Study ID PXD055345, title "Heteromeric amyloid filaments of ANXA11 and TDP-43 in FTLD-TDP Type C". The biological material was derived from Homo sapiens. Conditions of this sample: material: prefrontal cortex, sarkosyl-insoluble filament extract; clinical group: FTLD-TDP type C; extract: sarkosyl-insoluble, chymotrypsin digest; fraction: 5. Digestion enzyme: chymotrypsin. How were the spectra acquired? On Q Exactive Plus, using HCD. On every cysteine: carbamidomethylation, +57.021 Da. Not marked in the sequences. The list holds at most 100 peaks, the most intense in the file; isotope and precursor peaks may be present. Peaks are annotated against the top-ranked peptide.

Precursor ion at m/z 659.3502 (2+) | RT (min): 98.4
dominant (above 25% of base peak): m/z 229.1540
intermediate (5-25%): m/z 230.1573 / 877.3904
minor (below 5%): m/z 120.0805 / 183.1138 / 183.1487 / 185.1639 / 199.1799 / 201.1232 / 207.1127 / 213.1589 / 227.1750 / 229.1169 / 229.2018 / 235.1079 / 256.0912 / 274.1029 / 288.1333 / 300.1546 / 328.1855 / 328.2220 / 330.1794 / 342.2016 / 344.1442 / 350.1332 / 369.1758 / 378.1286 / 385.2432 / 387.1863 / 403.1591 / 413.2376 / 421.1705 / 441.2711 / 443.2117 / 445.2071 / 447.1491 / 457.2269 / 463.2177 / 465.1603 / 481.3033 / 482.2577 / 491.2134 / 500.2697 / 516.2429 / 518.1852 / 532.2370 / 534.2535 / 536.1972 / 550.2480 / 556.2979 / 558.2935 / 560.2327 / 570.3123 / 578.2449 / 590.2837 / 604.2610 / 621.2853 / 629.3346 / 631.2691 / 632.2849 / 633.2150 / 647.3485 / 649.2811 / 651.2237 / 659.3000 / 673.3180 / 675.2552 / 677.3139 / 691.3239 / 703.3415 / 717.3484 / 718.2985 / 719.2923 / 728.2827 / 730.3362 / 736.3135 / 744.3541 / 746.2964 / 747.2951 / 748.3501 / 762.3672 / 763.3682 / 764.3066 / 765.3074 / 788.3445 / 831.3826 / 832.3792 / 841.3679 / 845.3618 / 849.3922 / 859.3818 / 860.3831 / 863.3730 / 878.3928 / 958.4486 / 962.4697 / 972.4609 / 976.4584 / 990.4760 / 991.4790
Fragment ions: y2 +PL = 229.1540; y3 +V = 328.2220; b2 +IL = 227.1750; b3 +D = 342.2016; b4 +A = 413.2376; b5 +S = 500.2697; b7 +FD = 762.3672; b8 +D = 877.3904; b9 +L = 990.4760; b5-H2O = 482.2577; b7-H2O = 744.3541; b8-H2O = 859.3818; b9-H2O = 972.4609; a2 = 199.1799; a4 = 385.2432; a8 = 849.3922; internal LV-CO = 185.1639; internal LD-CO = 201.1232; internal SF-CO = 207.1127; internal LV = 213.1589; internal LD = 229.1169; internal SF = 235.1079; internal DAS-H2O = 256.0912; internal DAS = 274.1029; internal LDA = 300.1546; internal DLV = 328.1855; internal DDL = 344.1442; internal SFD = 350.1332; internal FDD = 378.1286; internal LDAS = 387.1863; internal DASF = 421.1705; internal DDLV = 443.2117; internal SFDD = 465.1603; internal FDDL = 491.2134; immonium F = 120.0805; y2 isotope = 230.1573; b7 isotope = 763.3682; b8-H2O isotope = 860.3831; b8 isotope = 878.3928; b9 isotope = 991.4790
Match: ILDASFDDLVPL
Posterior probability: 90%
Also possible: n/a
Formula: C61H96N12O20
Mass error: -0.4 ppm
Explained intensity: 74%
Backbone bonds with an ion: 8 of 11
Precursor neutral mass: 1316.686 Da
Residues the ladder does not order: F6-D7, P11-L12